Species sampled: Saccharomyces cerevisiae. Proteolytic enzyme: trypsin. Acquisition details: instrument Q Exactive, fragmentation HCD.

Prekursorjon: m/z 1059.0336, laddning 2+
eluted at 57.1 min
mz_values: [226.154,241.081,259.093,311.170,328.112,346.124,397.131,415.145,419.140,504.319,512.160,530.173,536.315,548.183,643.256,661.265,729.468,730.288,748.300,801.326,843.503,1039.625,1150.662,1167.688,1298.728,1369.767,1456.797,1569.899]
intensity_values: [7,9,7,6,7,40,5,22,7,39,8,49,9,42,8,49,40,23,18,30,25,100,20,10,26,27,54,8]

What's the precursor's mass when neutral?
In daltons, 2116.053, from (m/z − 1.00728) × 2.

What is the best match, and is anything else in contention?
{"(ac)-SESSDISAMQPVNPKPFLK": "very strong, 99%"}

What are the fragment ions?
int. PK (226.154) | b2-H2O (241.081) | b2 (259.093) | int. PVN (311.170) | b3-H2O (328.112) | b3 (346.124) | b4-H2O (415.145) | int. ESSD (419.140) | y4 (504.319) | b5-H2O (530.173) | int. PVNPK (536.315) | b5 (548.183) | b6-H2O (643.256) | b6 (661.265) | y6 (729.468) | b7-H2O (730.288) | b7 (748.300) | b8-H2O (801.326) | y7 (843.503) | y9 (1039.625) | y10-NH3 (1150.662) | y10 (1167.688) | y11 (1298.728) | y12 (1369.767) | y13 (1456.797)

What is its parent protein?
Small nuclear ribonucleoprotein F (SMX3, P54999), residues 2 to 20.

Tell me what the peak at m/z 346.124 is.
m/z 346.124 is identified as b3, representing the first 3 residues (SES), charge 1+.